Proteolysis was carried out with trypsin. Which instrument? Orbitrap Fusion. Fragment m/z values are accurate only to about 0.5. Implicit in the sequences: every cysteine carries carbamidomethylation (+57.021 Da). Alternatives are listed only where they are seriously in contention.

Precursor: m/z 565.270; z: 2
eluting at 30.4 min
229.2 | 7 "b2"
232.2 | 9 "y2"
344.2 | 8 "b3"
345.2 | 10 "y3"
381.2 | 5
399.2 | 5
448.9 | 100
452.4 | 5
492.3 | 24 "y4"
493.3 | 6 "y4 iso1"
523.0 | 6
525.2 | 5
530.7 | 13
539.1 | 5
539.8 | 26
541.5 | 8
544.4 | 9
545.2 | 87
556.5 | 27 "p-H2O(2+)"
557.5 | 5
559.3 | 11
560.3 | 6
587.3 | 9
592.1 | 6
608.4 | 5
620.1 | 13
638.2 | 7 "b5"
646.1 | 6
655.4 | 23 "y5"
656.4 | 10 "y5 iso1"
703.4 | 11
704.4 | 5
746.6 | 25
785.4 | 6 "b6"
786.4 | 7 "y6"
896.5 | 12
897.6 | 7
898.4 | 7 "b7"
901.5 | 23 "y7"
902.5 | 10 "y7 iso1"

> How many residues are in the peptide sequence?
It contains 9 residues.

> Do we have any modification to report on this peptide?
Modifications to report: none.

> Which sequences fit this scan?
* IDDMYFIGR	0.99